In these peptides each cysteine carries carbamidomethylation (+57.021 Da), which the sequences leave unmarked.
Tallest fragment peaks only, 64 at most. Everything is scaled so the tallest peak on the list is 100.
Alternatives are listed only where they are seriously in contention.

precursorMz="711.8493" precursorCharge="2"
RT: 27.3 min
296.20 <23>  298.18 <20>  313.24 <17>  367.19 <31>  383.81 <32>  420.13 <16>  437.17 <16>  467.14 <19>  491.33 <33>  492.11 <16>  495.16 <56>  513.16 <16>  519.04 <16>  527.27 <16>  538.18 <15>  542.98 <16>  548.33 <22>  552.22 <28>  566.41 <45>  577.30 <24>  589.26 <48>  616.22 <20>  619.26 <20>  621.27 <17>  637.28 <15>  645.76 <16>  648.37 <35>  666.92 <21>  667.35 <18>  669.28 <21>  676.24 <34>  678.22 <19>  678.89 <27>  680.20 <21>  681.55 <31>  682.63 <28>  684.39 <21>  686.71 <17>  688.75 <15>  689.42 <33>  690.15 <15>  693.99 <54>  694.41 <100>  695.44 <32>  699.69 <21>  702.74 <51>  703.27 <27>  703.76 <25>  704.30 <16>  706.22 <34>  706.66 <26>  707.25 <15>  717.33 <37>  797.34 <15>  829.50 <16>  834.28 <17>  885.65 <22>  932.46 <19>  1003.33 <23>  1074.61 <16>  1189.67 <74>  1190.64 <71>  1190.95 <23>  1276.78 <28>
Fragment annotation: y4 = 420.13, y5 = 491.33, y7 = 717.33, y9 = 885.65, b3 = 313.24, b8 = 706.22, b10 = 932.46, b12 = 1074.61, b13 = 1189.67, b14 = 1276.78, b3-NH3 = 296.20, b5 or b10^2 = 467.14, b6 or b12^2 = 538.18, precursor-H2O^2 = 702.74
Match: [Formyl]-GARPGAPAPEAADSK
Reliability: weak

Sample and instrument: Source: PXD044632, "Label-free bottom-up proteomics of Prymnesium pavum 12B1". Material from Prymnesium parvum was analysed. Recorded for this sample: strain: 12B1; material: lyophilized cell pellet; extract: tryptic peptides (urea/SDS lysate). The proteins underwent trypsin digestion. Instrument = Orbitrap Fusion; fragmentation = CID. Fragment tolerance: 0.5 m/z.